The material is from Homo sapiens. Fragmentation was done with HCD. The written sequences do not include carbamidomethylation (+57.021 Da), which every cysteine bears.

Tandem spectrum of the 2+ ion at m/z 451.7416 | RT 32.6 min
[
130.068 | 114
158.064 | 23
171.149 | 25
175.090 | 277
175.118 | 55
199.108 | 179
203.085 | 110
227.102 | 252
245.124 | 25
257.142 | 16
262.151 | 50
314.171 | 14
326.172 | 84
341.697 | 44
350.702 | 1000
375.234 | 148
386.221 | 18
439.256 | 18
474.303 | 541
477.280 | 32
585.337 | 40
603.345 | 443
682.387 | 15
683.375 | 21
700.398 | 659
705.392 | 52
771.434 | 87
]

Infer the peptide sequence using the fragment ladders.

Precursor (2+) at m/z 451.7416: neutral mass 901.469 Da.

Series: y; read from: C-terminus; start: water plus a proton (19.018):
y1 175.118: +156.100 = R
y2 262.151: +87.033 = S
y3 375.234: +113.083 = L/I
y4 474.303: +99.069 = V
y5 603.345: +129.042 = E
y6 700.398: +97.053 = P
y7 771.434: +71.036 = A
The whole peptide (MH+) lies 131.04 above the last y ion, matching M

Spectrum assigned to MAPEVISR (calc. 901.469 Da). Telling L from I takes more than these masses.

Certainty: 99%
Fragment ions: a(2) 175.090, y(1) 175.118, PE-CO internal 199.108, b(2) 203.085, PE internal 227.102, y(2)-NH3 245.124, y(2) 262.151, PEV internal 326.172, y(6)-H2O++ 341.697, y(6)++ 350.702, y(3) 375.234, y(7)++ 386.221, PEVI internal 439.256, y(4) 474.303, y(5)-H2O 585.337, y(5) 603.345, y(6)-H2O 682.387, y(6)-NH3 683.375, y(6) 700.398, y(7) 771.434